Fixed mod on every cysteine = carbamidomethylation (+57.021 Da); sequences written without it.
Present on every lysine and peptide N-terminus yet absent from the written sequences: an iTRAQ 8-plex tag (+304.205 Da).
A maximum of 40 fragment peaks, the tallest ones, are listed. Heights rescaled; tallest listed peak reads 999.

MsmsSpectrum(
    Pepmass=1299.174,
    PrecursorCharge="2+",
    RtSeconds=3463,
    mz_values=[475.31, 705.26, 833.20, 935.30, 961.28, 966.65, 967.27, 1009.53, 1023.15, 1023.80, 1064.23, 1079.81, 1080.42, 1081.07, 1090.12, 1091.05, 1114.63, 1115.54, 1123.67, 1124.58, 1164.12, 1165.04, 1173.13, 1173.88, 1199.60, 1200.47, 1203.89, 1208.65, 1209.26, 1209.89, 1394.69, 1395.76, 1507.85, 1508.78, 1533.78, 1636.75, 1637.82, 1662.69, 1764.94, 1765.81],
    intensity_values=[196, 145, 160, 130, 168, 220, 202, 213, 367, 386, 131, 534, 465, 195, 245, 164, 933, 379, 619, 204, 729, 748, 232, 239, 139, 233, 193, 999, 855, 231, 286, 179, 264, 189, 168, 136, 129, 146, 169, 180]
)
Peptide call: AVTEQGAELSNEERNLLSVAY
How sure: firm
Modified residues: only the fixed ones; Chemical formula: C104[13C]7H181N30[15N]O40; Theoretical neutral mass: 2596.3287 Da; Bonds covered: 14 of 20; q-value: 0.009; Specificity: one end was not made by the enzyme; Order not fixed by the main ion series: A1-V2, T3-E4, G6-A7, S10-E12, R14-N15
Fragment matches: 1208.65 b20++; 1123.67 b18++; 1080.42 b17++; 1023.80 b16++; 1394.69 y12; 1507.85 y13; 1173.13 b19++; 967.27 b15++; 475.31 b2; 1203.89 b9; 1508.78 y13 13C; 1765.81 y16 13C; 1395.76 y12 13C; 1764.94 y16; 1533.78 b12; 961.28 b7; 833.20 b5; 1662.69 b13; 705.26 b4; 1636.75 y14; 935.30 y8; 1637.82 y14 13C

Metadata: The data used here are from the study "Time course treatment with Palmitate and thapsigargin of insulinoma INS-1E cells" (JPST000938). Sample species: Rattus rattus. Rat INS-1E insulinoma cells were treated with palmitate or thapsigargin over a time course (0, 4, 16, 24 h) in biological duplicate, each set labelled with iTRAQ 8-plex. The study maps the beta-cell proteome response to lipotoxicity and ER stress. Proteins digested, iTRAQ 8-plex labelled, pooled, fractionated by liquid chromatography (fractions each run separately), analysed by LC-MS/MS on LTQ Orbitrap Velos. The sample: material: INS-1E insulinoma cells; strain: INS-1E. The sample was digested using trypsin. Instrument and fragmentation method: LTQ Orbitrap Velos, CID. Fragments were measured at unit resolution, so match them within 0.5 m/z.